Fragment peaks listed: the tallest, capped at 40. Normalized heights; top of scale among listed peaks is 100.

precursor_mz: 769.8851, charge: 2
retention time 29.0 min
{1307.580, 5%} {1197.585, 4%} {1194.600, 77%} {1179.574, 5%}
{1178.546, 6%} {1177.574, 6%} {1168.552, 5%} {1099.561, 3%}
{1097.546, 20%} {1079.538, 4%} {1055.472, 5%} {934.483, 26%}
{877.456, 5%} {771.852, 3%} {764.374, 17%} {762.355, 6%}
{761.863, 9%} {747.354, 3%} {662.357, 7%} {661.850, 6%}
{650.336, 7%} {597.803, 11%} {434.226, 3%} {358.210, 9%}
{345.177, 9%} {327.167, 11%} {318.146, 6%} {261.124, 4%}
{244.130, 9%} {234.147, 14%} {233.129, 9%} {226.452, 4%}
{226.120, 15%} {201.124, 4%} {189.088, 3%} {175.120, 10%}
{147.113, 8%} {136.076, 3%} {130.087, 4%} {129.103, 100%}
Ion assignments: 175.120 = y1 | 650.336 = y6 | 764.374 = y7 | 877.456 = y8 | 934.483 = y9 | 1097.546 = y10 | 1194.600 = y11 | 597.803 = y11 2+ | 661.850 = y12 2+ | 345.177 = b3 | 358.210 = y3-NH3 | 747.354 = y7-NH3 | 1079.538 = y10-H2O | 1177.574 = y11-NH3 | 327.167 = b3-H2O | 189.088 = a2 | 201.124 = internal SL | 233.129 = internal PY-CO | 244.130 = internal DK | 261.124 = internal PY | 318.146 = internal PYG | 136.076 = Y immonium | 662.357 = y12 2+ 13C
Top hit: TDKPYGINGSMSLR (confidence 0.85) or TDKPYGINGSM(+15.99)ALR (confidence 0.15)
More than one sequence is compatible with the scan.
Modified residues: none
Monoisotopic mass: 1537.7559 Da
Mass error: -0.1 ppm
Matched intensity: 57%
Measured neutral mass: 1537.756 Da
Order not fixed by the main ion series: T1-D2, G9-L13

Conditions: Peptides were produced with trypsin as the protease. For these spectra the fragmentation method was HCD.